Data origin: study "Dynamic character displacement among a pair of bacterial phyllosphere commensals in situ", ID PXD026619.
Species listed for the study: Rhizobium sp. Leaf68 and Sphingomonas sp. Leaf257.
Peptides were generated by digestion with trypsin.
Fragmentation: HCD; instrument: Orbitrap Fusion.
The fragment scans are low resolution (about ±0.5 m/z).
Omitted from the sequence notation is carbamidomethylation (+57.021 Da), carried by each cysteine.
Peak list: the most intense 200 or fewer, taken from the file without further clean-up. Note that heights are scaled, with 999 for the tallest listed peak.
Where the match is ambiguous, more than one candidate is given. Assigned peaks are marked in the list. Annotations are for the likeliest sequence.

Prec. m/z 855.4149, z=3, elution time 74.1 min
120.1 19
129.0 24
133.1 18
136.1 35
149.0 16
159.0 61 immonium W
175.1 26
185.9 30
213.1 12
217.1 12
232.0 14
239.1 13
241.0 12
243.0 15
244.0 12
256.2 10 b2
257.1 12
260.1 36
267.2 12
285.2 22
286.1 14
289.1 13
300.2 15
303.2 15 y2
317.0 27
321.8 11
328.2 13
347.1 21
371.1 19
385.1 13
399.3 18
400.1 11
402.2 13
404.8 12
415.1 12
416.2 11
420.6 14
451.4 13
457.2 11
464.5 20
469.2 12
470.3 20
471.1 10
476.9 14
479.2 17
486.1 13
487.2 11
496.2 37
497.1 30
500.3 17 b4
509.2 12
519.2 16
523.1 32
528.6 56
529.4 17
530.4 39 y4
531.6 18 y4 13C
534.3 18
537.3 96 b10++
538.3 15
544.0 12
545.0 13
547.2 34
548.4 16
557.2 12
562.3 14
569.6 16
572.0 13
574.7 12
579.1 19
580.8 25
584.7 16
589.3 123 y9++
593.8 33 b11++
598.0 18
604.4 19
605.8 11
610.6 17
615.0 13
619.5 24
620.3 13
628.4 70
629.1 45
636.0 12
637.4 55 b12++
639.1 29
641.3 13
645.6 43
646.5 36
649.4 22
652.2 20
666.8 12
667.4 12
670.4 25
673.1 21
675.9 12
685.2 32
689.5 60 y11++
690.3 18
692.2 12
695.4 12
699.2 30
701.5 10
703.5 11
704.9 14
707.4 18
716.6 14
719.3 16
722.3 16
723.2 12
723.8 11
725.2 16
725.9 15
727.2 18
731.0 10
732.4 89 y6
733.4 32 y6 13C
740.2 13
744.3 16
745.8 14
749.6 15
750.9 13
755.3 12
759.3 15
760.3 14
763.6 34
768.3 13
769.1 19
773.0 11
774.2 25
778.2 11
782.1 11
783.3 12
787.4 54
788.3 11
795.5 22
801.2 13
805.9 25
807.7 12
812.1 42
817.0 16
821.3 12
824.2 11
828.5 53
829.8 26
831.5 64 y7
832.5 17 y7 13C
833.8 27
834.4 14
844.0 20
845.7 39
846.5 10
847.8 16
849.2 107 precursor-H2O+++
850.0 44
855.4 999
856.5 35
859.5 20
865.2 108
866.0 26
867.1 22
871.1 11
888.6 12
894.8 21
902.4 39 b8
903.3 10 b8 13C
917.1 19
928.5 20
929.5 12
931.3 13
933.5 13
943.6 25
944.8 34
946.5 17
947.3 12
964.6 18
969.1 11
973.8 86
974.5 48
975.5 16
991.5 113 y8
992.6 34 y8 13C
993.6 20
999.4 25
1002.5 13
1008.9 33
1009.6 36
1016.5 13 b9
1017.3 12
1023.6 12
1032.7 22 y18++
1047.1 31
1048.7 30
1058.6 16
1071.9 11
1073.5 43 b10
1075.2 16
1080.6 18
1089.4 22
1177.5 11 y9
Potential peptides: {"VREDSTVDNGLSLWCVSDNLRK at M+1": "65%", "VREDSTVDN(+0.98)GLSLWCVSDNLRK": "10%"}
Observed mass: 2563.223 Da (M+1 peak)